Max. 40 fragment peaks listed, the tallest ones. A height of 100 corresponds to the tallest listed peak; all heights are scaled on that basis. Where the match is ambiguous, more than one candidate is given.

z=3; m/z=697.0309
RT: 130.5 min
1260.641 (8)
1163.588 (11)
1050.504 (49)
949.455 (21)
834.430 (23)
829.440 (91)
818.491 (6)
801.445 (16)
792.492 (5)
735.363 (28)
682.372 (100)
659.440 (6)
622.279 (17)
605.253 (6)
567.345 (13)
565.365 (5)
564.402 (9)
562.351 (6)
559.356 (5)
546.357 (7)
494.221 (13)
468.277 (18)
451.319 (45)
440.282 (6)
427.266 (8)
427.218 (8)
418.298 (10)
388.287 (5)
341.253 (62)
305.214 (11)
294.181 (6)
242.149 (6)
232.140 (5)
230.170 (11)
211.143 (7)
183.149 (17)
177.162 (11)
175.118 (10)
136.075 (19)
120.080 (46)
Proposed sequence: [TMTpro]-YVDFPITDVLQMMGR (confidence 99%)
Elemental formula: C88[13C]7H150N20[15N]2O26S2 | Monoisotopic mass: 2088.0709 Da | Explained intensity: 73% | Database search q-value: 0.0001 | Protein's organism: Mus musculus
Explained peaks:
120.080,immonium F
136.075,immonium Y
175.118,y_1
183.149,int(PI-CO)
211.143,int(PI)
232.140,y_2
242.149,int(LQ)
305.214,whole tag
427.218,int(PITD)
440.282,a_1
468.277,b_1
494.221,y_4
567.345,b_2
605.253,y_5-NH3
622.279,y_5
682.372,b_3
735.363,y_6
801.445,a_4
829.440,b_4
834.430,y_7
949.455,y_8
1050.504,y_9
1163.588,y_10
1260.641,y_11

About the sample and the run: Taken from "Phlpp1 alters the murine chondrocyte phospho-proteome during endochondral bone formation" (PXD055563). This one is from Mus musculus. Conditions of this sample: material: chondrocytes; extract: total protein (unenriched); fraction: 04. Digestion was done with trypsin. Acquired on Orbitrap Fusion Lumos.